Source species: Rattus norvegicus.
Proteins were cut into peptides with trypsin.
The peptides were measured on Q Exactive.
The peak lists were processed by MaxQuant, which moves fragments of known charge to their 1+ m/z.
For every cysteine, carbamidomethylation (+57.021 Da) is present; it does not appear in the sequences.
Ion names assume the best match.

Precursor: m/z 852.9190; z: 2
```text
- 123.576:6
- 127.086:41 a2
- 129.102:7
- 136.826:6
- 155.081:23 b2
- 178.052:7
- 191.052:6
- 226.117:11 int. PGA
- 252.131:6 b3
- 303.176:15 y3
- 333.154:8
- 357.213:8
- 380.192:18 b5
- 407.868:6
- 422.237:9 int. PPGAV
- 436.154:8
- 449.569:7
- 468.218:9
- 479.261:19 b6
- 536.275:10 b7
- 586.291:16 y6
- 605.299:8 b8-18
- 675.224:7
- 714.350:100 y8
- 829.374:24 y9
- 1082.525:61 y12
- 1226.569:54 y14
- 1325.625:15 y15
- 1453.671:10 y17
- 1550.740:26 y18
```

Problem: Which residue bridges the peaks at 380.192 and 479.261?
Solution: Gap of 99.069 observed, consistent with residue mass 99.068 for valine (V).

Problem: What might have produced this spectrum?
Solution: GPPGAVGSPGVN(+0.98)GAPGEAGR
Match probability: 99%
Other contenders: none found

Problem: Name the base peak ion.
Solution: Assignment for m/z 714.350: y8, i.e. the last 8 residues (GAPGEAGR), charge 1+.

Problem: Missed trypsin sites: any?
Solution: No missed sites.